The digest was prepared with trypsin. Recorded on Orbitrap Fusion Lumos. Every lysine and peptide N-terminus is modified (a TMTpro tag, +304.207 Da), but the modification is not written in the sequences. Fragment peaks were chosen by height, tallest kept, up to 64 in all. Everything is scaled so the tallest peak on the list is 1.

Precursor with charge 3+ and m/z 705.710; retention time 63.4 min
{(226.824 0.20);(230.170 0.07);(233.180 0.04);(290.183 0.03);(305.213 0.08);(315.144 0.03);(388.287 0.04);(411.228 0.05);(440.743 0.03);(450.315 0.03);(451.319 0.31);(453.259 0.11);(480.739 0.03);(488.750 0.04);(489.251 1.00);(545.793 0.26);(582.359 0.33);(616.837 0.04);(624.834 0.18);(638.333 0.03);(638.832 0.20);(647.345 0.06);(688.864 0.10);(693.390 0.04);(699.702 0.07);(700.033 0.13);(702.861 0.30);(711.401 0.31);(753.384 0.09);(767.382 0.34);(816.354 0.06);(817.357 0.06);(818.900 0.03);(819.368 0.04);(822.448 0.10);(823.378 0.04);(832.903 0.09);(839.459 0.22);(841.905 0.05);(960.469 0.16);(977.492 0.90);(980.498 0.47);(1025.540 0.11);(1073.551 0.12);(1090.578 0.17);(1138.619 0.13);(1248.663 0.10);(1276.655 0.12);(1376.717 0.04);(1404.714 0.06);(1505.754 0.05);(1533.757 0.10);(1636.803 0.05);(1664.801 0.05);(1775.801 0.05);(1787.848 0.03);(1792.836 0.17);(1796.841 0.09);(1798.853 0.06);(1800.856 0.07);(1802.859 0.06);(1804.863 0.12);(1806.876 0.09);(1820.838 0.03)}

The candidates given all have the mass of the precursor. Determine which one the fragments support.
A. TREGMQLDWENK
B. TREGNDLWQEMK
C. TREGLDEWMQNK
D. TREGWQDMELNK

Answer: B
Matched ions (b and y): 4 for A, 18 for B, 3 for C and 3 for D.

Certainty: 0.99
Fragment annotation: 451.32 = y1; 582.36 = y2; 711.40 = y3; 839.46 = y4; 1025.54 = y5; 1138.62 = y6; 977.49 = b6; 489.25 = b6²⁺; 1090.58 = b7; 545.79 = b7²⁺; 1276.66 = b8; 638.83 = b8²⁺; 1404.71 = b9; 702.86 = b9²⁺; 1533.76 = b10; 767.38 = b10²⁺; 1664.80 = b11; 832.90 = b11²⁺; 693.39 = y3-H2O; 411.23 = y4-H2O²⁺; 960.47 = b6-NH3; 480.74 = b6-NH3²⁺; 1073.55 = b7-NH3; 1248.66 = a8; 1376.72 = a9; 1505.75 = a10; 1636.80 = a11; 699.70 = precursor-H2O³⁺; 700.03 = precursor-NH3³⁺; 315.14 = WQ internal; 305.21 = intact tag